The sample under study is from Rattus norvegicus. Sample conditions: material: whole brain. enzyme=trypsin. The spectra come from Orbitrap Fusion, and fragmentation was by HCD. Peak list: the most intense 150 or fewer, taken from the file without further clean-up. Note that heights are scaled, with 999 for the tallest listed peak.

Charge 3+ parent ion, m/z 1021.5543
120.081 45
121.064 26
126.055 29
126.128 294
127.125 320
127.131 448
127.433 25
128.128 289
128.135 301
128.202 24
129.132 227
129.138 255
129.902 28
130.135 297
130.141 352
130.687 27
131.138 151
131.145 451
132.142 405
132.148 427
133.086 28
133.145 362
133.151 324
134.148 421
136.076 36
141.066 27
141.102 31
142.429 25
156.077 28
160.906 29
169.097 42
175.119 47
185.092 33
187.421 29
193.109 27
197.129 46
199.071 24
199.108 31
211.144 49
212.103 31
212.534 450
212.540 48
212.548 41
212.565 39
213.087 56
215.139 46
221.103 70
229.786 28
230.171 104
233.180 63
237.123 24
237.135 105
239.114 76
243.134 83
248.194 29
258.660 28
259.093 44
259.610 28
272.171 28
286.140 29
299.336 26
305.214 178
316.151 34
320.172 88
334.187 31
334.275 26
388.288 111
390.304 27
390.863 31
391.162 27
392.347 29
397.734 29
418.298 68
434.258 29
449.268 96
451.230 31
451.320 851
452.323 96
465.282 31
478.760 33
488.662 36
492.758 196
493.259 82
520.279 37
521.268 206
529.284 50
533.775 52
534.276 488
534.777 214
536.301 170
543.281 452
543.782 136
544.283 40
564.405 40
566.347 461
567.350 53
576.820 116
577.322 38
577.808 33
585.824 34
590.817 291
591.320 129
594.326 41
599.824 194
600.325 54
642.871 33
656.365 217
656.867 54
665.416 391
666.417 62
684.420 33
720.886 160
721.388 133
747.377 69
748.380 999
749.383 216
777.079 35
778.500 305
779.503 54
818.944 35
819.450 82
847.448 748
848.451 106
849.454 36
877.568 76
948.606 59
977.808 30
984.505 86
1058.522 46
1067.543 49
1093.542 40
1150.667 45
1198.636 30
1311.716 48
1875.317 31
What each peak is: 451.320 = y1+ | 566.347 = y2+ | 665.416 = y3+ | 778.500 = y4+ | 877.568 = y5+ | 948.606 = y6+ | 1150.667 = y8+ | 449.268 = b2+ | 536.301 = b3+ | 748.380 = b5+ | 847.448 = b6+ | 984.505 = b7+ | 492.758 = b7++ | 543.281 = b8++ | 1198.636 = b9+ | 599.824 = b9++ | 1311.716 = b10+ | 656.365 = b10++ | 720.886 = b11++ | 1093.542 = b18++ | 1067.543 = b8-H2O+ | 534.276 = b8-H2O++ | 590.817 = b9-H2O++ | 818.944 = b13-H2O++ | 819.450 = a6+ | 185.092 = int. SP | 197.129 = int. TL-H2O | 213.087 = int. PD | 215.139 = int. TL | 221.103 = int. HT-H2O | 237.135 = int. VH | 239.114 = int. HT | 243.134 = int. LE | 259.093 = int. EE | 286.140 = int. DAV | 465.282 = int. HTLL | 305.214 = whole tag | 126.128 = reporter ion | 127.125 = reporter ion | 127.131 = reporter ion | 128.128 = reporter ion | 128.135 = reporter ion | 129.132 = reporter ion | 129.138 = reporter ion | 130.135 = reporter ion | 130.141 = reporter ion | 131.138 = reporter ion | 131.145 = reporter ion | 132.142 = reporter ion | 132.148 = reporter ion | 133.145 = reporter ion | 133.151 = reporter ion | 134.148 = reporter ion | 452.323 = y1+ M+1 | 493.259 = b7++ M+1 | 534.777 = b8-H2O++ M+1 | 543.782 = b8++ M+1 | 544.283 = b8++ M+2 | 567.350 = y2+ M+1 | 591.320 = b9-H2O++ M+1 | 600.325 = b9++ M+1 | 656.867 = b10++ M+1 | 666.417 = y3+ M+1 | 721.388 = b11++ M+1 | 749.383 = b5+ M+1 | 779.503 = y4+ M+1 | 848.451 = b6+ M+1 | 849.454 = b6+ M+2
Hits:
* [TMTpro]-GSSPDVHTLLEITEESDAVLVDK[TMTpro] (near certain)
Mods: a TMTpro tag on the N-terminus and a TMTpro tag on K23
Elemental formula: C121[13C]14H222N28[15N]4O47
Calculated monoisotopic mass: 3061.6316 Da
Precursor error: +3.1 ppm
Backbone bonds with an ion: 16 of 22
Precursor neutral mass: 3061.641 Da